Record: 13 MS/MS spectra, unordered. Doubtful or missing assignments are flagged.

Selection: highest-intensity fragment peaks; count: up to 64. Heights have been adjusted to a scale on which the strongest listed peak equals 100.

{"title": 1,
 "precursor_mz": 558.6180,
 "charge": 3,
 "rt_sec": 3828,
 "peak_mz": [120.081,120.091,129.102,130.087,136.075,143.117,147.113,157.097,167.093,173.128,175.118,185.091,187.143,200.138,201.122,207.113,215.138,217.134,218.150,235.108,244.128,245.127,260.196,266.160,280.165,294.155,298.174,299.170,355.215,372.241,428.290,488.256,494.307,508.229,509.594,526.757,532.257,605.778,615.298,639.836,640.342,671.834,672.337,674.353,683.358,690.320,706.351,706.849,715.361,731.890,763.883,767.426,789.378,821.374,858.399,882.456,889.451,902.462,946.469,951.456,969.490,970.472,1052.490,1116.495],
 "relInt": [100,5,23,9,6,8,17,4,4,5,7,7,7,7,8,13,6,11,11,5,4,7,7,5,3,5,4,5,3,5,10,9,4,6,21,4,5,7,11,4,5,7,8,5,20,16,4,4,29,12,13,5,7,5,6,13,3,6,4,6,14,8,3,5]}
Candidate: FPSLLTH(cam)NENM(ox)VAK
How sure: 70%
Other candidates: none of these 30%
Peak assignments: 120.08 Imm-F, 715.36 y(12)(2+), 129.10 y(1)-H2O, 509.59 y(13)(3+), 683.36 y(12)-CH4SO(2+), 147.11 y(1), 690.32 y(6)-NH3, 763.88 y(13)(2+), 218.15 y(2), 217.13 a(2), 615.30 y(10)(2+), 130.09 y(1)-NH3, 201.12 y(2)-NH3, 672.34 y(11)(2+) M+1, 200.14 y(2)-H2O, 671.83 y(11)(2+), 187.14 internal-LT-CO, 245.13 b(2), 185.09 internal-PS, 951.46 y(8)-CH4SO, 215.14 internal-LT, 508.23 y(8)(2+), 821.37 y(7), 1116.50 y(9), 157.10 internal-PS-CO, 706.85 y(12)-NH3(2+), 706.35 y(12)-H2O(2+), 298.17 internal-PSL, 280.17 internal-PSL-H2O

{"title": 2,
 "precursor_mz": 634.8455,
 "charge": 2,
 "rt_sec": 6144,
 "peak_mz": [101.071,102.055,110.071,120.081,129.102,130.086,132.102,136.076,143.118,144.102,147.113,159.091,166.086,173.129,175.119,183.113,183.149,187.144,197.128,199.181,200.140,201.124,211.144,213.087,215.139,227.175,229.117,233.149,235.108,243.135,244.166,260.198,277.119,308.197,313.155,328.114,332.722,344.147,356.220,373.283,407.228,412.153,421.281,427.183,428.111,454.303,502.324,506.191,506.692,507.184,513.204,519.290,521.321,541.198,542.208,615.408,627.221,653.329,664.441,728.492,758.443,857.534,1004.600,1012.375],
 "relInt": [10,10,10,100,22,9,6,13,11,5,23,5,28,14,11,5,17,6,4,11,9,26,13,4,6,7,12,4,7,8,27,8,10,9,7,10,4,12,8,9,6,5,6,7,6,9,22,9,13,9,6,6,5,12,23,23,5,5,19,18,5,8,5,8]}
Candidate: IC(triox)FELLELLK
How sure: 90%
Other candidates: none close
Chemical formula: C58H97N11O18S
Calculated mass: 1267.6734 Da
Backbone bonds with an ion: 8 of 9
Order not fixed by the main ion series: I1-C2
Peak assignments: 120.08 Imm-F, 147.11 y(1), 615.41 y(5), 502.32 y(4), 129.10 y(1)-H2O, 728.49 y(6), 541.20 b(4), 102.06 Imm-E, 130.09 y(1)-NH3, 373.28 y(3), 260.20 y(2), 857.53 y(7), 356.22 internal-ELL, 513.20 a(4), 428.11 internal-C(triox)FE, 1004.60 y(8), 412.15 b(3)

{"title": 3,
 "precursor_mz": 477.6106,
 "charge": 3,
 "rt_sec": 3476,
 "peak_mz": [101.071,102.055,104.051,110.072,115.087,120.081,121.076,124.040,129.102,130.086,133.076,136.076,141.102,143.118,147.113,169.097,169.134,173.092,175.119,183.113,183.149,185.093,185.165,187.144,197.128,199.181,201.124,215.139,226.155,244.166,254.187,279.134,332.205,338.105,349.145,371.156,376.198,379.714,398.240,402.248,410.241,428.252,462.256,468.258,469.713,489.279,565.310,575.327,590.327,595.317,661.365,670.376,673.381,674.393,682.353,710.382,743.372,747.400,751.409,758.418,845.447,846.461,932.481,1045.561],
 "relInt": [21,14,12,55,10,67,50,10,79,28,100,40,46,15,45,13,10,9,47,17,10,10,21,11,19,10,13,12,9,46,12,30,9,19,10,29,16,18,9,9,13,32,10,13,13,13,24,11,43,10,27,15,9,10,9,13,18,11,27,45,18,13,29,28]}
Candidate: unassigned

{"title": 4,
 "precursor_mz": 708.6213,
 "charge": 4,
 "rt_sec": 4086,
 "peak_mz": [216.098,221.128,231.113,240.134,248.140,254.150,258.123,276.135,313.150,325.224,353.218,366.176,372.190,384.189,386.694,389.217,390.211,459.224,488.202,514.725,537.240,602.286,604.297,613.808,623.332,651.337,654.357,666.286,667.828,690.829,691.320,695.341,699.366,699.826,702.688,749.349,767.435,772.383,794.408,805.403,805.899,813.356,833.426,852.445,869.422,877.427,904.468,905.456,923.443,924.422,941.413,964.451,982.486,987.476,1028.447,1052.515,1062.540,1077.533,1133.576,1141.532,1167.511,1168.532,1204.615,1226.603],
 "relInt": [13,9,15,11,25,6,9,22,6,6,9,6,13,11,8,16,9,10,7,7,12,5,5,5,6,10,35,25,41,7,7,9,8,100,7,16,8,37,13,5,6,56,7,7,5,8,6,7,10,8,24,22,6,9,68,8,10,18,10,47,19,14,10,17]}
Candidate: LASVPAGGAVAVSAAPGSAAPAAGSAPAAAE(cam)EK
How sure: 20%
Other candidates: LASVPAGGAVAVSAAPGSAAPAAGSAPAAAEE(cam)K 15%; none of these 65%
These differ only in where the modification sits.
Peak assignments, assuming the first: 772.38 y(7), 1226.60 y(13), 987.48 y(10), 353.22 b(4)-H2O, 258.12 y(4)-H2O(2+), 386.69 y(7)(2+), 254.15 b(3)-H2O, 805.90 y(18)(2+) M+1, 604.30 y(5), 805.40 y(18)(2+), 613.81 y(13)(2+)

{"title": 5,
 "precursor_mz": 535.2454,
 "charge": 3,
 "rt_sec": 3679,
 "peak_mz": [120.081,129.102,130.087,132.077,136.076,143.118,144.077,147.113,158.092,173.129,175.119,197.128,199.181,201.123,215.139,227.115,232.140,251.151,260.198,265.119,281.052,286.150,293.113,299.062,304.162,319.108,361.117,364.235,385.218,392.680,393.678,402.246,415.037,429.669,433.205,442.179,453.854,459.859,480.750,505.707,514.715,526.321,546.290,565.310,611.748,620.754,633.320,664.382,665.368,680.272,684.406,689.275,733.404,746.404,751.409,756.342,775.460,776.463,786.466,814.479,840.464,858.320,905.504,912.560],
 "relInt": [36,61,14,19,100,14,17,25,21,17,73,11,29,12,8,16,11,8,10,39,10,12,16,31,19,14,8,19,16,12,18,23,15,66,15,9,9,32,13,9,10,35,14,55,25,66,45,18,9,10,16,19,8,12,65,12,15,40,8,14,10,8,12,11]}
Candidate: LIHPDEDISLEER, carrying a calcium ion in place of two protons (+37.947 Da) at an undetermined site
How sure: 90%
Other candidates: none close
Peak assignments: 175.12 y(1), 620.75 y(10)(2+), 429.67 b(7)(2+), 633.32 y(5), 459.86 y(11)(3+), 199.18 a(2), 611.75 y(10)-H2O(2+), 158.09 y(1)-NH3, 304.16 y(2), 364.24 b(3), 433.21 y(3), 546.29 y(4), 746.40 y(6), 286.15 y(2)-H2O, 680.27 y(11)-H2O(2+)

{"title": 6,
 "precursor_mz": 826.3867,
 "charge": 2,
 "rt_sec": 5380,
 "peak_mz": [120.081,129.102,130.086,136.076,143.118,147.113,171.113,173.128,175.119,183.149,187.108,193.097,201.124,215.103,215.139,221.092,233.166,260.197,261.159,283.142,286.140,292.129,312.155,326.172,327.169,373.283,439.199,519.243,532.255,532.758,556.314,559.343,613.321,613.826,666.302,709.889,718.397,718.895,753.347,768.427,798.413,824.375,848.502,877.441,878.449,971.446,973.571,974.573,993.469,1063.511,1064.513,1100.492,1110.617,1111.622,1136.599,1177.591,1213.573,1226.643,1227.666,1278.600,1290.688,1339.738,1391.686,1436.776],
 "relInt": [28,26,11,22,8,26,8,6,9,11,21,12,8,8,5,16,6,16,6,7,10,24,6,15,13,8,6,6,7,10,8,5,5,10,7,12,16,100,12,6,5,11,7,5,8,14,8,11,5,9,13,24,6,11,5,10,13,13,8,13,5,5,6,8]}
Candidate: GYAFIEFASFE(cam)DAK
How sure: 50%
Other candidates: GYAFIEFASFED(cam)AK 25%; none of these 25%
These differ only in where the modification sits.
Peak assignments, assuming the first: 120.08 Imm-F, 147.11 y(1), 129.10 y(1)-H2O, 292.13 b(3), 1100.49 y(9), 136.08 Imm-Y, 221.09 b(2), 971.45 y(8), 1213.57 y(10), 753.35 y(6), 193.10 a(2), 824.38 y(7), 130.09 y(1)-NH3, 201.12 y(2)-NH3, 666.30 y(5), 519.24 y(4), 439.20 b(4)

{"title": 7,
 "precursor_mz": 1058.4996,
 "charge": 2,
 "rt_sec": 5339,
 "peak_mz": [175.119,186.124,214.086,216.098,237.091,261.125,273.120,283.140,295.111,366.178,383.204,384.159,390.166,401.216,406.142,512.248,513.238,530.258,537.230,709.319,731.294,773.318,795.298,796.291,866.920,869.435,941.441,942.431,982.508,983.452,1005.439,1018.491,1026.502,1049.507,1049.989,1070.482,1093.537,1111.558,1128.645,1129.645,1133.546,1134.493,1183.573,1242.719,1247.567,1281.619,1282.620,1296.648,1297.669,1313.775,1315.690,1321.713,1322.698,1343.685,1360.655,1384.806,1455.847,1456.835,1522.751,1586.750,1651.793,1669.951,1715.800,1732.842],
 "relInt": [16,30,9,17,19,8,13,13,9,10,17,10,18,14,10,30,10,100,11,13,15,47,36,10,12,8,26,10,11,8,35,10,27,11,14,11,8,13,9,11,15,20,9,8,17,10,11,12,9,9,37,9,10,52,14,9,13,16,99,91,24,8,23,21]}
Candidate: TNGKEPELLEPIPYEFM(ox)A with a sodium ion in place of a proton (+21.982 Da); the site is not settled
How sure: 90%
Other candidates: none close
Peak assignments: 530.26 b(5), 1522.75 y(13)-CH4SO, 1586.75 y(13), 795.30 y(6), 1005.44 y(8), 512.25 b(5)-H2O, 186.12 internal-GK, 1026.50 prec-CH4SO(2+), 941.44 y(8)-CH4SO, 1651.79 y(14)-CH4SO, 1715.80 y(14), 1732.84 b(15), 1134.49 y(9), 237.09 y(2), 1247.57 y(10), 383.20 b(4)-H2O, 216.10 b(2), 401.22 b(4), 1049.99 prec-NH3(2+), 1360.66 y(11), 1111.56 b(10), 273.12 b(3), 866.92 b(15)(2+), 1296.65 y(11)-CH4SO, 1070.48 y(9)-CH4SO, 1049.51 prec-H2O(2+), 982.51 b(9), 942.43 y(16)-NH3(2+), 384.16 y(3), 513.24 b(5)-NH3, 1183.57 y(10)-CH4SO, 295.11 internal-FM(ox), 1321.71 b(12), 869.44 b(8), 261.13 internal-PY, 1093.54 b(10)-H2O

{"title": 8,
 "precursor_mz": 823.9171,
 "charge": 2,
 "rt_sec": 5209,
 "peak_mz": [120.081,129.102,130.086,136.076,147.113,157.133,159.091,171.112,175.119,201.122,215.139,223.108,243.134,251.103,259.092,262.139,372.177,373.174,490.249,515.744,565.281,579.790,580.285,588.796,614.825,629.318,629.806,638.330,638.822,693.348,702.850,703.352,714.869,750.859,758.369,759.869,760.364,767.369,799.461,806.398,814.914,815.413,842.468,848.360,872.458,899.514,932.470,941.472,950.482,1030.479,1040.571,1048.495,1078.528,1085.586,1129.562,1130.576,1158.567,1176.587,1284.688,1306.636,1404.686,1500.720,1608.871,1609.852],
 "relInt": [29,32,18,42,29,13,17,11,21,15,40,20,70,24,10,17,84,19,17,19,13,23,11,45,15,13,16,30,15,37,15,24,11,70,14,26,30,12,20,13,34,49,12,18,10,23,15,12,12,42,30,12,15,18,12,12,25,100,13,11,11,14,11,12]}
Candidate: IEEVPELPLVVEDK + a calcium ion in place of two protons (+37.947 Da) (site open)
How sure: 90%
Other candidates: none close
Peak assignments: 1176.59 y(10), 372.18 b(3), 243.13 b(2), 815.41 prec-NH3(2+), 588.80 y(10)(2+), 215.14 a(2), 814.91 prec-H2O(2+), 129.10 y(1)-H2O, 638.33 y(11)(2+), 147.11 y(1), 1158.57 y(10)-H2O, 703.35 y(12)(2+) M+1, 579.79 y(10)-H2O(2+), 799.46 y(7), 373.17 y(3)-H2O, 848.36 b(7), 130.09 y(1)-NH3, 490.25 y(4), 262.14 y(2), 629.81 y(11)-NH3(2+), 702.85 y(12)(2+), 1500.72 b(13), 758.37 y(13)-H2O(2+), 629.32 y(11)-H2O(2+), 767.37 y(13)(2+), 1404.69 y(12), 580.29 y(10)-NH3(2+), 259.09 internal-EE

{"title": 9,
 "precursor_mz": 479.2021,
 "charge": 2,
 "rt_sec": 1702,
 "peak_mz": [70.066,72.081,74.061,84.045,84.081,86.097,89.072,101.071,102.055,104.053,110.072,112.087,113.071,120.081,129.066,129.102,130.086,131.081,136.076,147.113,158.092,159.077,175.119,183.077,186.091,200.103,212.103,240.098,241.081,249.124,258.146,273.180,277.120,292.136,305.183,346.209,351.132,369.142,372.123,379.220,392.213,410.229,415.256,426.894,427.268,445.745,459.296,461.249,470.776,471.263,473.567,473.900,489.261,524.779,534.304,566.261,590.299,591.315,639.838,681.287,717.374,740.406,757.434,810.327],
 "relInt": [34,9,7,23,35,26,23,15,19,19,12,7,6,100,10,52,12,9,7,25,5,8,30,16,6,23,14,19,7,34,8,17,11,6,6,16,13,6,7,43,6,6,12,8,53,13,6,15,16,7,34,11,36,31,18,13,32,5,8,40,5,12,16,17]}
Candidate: FEDC(pam)SSAK
How sure: 75%
Other candidates: none of these 25%
Peak assignments: 120.08 Imm-F, 129.10 y(1)-H2O, 681.29 y(6), 84.08 Imm-K-NH3, 249.12 a(2), 147.11 y(1), 84.05 Imm-E-H2O, 102.06 Imm-E, 810.33 y(7), 566.26 y(5), 130.09 y(1)-NH3, 277.12 b(2), 392.21 y(4), 305.18 y(3)

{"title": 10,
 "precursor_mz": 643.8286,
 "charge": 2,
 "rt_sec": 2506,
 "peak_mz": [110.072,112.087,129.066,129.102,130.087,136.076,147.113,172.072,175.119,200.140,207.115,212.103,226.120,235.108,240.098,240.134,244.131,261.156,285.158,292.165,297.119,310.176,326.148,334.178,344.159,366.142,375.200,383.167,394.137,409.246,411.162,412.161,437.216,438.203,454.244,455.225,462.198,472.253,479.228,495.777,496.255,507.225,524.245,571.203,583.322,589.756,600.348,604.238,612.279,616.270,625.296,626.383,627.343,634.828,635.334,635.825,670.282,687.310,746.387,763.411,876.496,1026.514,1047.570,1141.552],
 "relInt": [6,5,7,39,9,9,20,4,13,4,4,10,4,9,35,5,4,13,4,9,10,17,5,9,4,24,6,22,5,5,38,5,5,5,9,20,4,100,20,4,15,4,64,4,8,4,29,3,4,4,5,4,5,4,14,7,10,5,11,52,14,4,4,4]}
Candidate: (pyro)-EQGNIYKPNNK
How sure: 75%
Other candidates: none of these 25%
Peak assignments: 472.25 y(4), 524.25 b(5), 763.41 y(6), 129.10 y(1)-H2O, 411.16 b(4), 240.10 b(2), 600.35 y(5), 383.17 a(4), 147.11 y(1), 455.23 y(4)-NH3, 496.26 a(5), 876.50 y(7), 261.16 y(2), 746.39 y(6)-NH3, 212.10 a(2), 670.28 b(6)-NH3, 297.12 b(3), 292.17 y(5)-NH3(2+), 130.09 y(1)-NH3, 454.24 y(4)-H2O, 136.08 Imm-Y, 583.32 y(5)-NH3, 375.20 y(3), 687.31 b(6), 326.15 internal-PNN, 394.14 b(4)-NH3, 244.13 y(2)-NH3, 285.16 internal-GNI, 495.78 y(8)(2+), 634.83 prec-H2O(2+), 172.07 internal-GN, 1026.51 b(9), 507.23 b(5)-NH3, 1047.57 y(9)

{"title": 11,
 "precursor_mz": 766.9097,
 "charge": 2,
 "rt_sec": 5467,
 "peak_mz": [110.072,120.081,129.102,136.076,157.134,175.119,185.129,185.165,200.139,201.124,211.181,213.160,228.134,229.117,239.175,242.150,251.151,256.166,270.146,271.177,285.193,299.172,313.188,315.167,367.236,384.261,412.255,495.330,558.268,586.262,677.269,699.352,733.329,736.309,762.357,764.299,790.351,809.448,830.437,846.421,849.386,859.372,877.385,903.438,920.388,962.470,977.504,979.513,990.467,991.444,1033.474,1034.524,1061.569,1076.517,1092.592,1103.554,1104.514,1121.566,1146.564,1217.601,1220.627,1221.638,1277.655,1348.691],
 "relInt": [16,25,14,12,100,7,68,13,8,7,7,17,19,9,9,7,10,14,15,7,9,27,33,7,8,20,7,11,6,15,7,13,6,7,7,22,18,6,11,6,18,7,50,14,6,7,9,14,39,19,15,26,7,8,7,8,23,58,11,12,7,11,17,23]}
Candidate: AIAGVSGFGYDHLIL
How sure: 99%
Other candidates: none close
Chemical formula: C72H109N17O20
Calculated mass: 1531.8035 Da
Backbone bonds with an ion: 8 of 14
Order not fixed by the main ion series: A1-I2, G9-D11, H12-L15
Peak assignments: 157.13 a(2), 185.13 b(2), 1121.57 y(10), 313.19 b(4), 1034.52 y(9), 120.08 Imm-F, 1348.69 y(13), 384.26 a(5), 228.13 internal-AGV, 1277.66 y(12), 110.07 Imm-H, 256.17 b(3), 136.08 Imm-Y, 495.33 y(4), 830.44 y(7), 251.15 internal-HL, 977.50 y(8), 285.19 a(4), 1103.55 y(10)-H2O, 315.17 internal-AGVS, 1220.63 y(11), 242.15 internal-IAG, 412.26 b(5)

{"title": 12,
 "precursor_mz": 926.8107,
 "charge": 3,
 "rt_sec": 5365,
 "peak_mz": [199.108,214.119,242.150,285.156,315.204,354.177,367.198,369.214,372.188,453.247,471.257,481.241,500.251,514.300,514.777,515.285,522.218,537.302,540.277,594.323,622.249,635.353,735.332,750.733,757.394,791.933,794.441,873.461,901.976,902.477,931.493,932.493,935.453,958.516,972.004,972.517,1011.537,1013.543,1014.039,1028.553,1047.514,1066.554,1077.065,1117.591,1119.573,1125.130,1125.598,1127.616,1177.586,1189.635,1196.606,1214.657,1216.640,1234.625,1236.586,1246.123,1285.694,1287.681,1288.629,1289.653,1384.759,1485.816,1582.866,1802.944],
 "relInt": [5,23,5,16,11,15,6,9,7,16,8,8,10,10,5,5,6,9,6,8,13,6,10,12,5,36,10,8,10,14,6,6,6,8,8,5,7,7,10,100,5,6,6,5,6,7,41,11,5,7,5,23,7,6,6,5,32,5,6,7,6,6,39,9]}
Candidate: NVASVC(cam)LQTGYPTVASVPHSIINGYK with an M+3 precursor
How sure: 85%
Other candidates: NVASVC(cam)LQ(deam)TGYPTVASVPHSIINGYK with an M+2 precursor 10%
The 1 Da shift has two readings: isotope or deamidation.
Chemical formula: C123H195N33O38S
Calculated mass: 2774.4062 Da
Backbone bonds with an ion: 18 of 25
Order not fixed by the main ion series: N1-V2, C6-T9, S20-I21, G24-K26
Peak assignments, assuming the first: 1028.55 y(9), 1582.87 y(15), 791.93 y(15)(2+), 1285.69 y(12), 1214.66 y(11), 214.12 b(2), 453.25 b(5)-H2O, 285.16 b(3), 354.18 b(4)-H2O, 902.48 y(17)(2+) M+1, 1127.62 y(10), 901.98 y(17)(2+), 794.44 y(7), 369.21 internal-PTVA, 1802.94 y(17), 873.46 y(16)(2+), 481.24 y(4), 471.26 b(5), 594.32 y(5), 372.19 b(4), 1384.76 y(13), 932.49 y(8) M+1, 1485.82 y(14), 931.49 y(8), 367.20 y(3), 1196.61 b(23)-NH3(2+), 242.15 internal-LQ, 514.78 y(9)(2+), 199.11 internal-PT

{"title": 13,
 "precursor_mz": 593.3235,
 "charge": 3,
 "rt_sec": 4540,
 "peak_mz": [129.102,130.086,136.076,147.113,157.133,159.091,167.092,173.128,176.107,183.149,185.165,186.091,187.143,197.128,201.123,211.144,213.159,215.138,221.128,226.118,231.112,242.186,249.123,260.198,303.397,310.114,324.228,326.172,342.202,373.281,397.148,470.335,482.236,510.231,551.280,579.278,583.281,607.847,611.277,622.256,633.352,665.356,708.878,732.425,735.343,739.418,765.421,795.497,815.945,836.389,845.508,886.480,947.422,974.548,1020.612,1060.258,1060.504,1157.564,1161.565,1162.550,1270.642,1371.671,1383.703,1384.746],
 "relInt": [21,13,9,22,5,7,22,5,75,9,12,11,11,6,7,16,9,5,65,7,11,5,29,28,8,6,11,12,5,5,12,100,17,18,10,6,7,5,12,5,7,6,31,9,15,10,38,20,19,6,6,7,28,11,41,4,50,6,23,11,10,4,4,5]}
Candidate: FTISDH(cam)PQPIDPLLK
How sure: 85%
Other candidates: none of these 15%
Chemical formula: C82H128N20O24
Calculated mass: 1776.9410 Da
Backbone bonds with an ion: 11 of 14
Order not fixed by the main ion series: P7-Q8, P9-D11
Peak assignments: 470.34 y(4), 221.13 a(2), 1020.61 y(9), 765.42 y(13)(2+), 708.88 y(12)(2+), 249.12 b(2), 260.20 y(2), 147.11 y(1), 129.10 y(1)-H2O, 795.50 y(7), 815.95 y(14)(2+), 510.23 internal-ISDH(cam), 211.14 internal-PI, 130.09 y(1)-NH3, 326.17 internal-PID, 397.15 internal-SDH(cam), 187.14 y(3)(2+), 324.23 internal-PLL, 231.11 b(2)-H2O, 551.28 internal-PQPID, 183.15 internal-PI-CO, 226.12 internal-PQ, 201.12 internal-IS, 197.13 internal-TI-H2O, 665.36 y(11)(2+), 310.11 internal-DH(cam), 215.14 internal-TI, 607.85 y(10)(2+), 173.13 internal-IS-CO, 242.19 y(2)-H2O, 373.28 y(3)

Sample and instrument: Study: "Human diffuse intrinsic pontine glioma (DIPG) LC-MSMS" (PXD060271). Organism: Homo sapiens. The study examines how H3.3K27M oncohistones drive CREB5/ID1 expression to sustain stem-like states in diffuse intrinsic pontine glioma (DIPG) cells, and how CREB5 works with the chromatin remodeler BRG1. This dataset is an anti-Flag immunoprecipitation mass spectrometry experiment in DIPG cells, comparing a Flag-tagged bait with an empty vector control. Sample details: material: cells; extract: anti-Flag immunoprecipitation. Cleaved with trypsin. Instrument and fragmentation method: Q Exactive HF, HCD.